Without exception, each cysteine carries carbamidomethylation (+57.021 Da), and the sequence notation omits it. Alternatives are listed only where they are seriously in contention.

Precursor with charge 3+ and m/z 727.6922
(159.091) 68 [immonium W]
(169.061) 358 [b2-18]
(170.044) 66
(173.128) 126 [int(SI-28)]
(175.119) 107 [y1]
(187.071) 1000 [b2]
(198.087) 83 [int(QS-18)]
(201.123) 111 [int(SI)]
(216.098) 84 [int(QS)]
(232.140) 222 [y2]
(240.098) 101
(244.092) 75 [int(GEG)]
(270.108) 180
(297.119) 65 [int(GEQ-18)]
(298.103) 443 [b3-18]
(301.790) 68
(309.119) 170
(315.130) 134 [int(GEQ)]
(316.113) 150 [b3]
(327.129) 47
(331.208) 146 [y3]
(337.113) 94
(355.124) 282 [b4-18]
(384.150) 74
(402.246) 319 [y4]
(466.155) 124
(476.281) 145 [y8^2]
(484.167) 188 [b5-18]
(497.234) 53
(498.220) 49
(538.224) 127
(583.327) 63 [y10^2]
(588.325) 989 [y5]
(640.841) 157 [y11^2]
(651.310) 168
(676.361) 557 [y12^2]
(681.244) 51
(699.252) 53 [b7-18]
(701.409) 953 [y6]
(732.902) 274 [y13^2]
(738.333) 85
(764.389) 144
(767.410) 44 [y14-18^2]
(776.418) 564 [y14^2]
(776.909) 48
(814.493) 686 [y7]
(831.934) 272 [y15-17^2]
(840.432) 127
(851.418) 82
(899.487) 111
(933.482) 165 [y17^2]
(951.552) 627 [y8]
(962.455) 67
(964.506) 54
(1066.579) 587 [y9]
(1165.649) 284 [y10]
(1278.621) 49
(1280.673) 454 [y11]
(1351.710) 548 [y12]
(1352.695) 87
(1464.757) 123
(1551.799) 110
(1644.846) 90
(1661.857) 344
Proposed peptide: EGEGEQSIADVDHLIWAVGR
Estimated confidence: 0.99
PTMs: none; Elemental formula: C94H145N27O33; Cleavages seen: 16 of 19; Protein match: Glutathione reductase (SMACR_04094, A0A8S8ZM05); Location: 293-312; Taxon: Sordaria macrospora

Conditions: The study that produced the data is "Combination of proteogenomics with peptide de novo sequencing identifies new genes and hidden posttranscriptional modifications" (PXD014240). The sample was sourced from Sordaria macrospora. Sample details: strain: R19027 (wild type); genotype: wild type; genome: PRJNA391581; material: mycelium; time: 7 days; medium: BMM liquid medium; method: trypsin digestion, pH 8. Digestion was done with trypsin.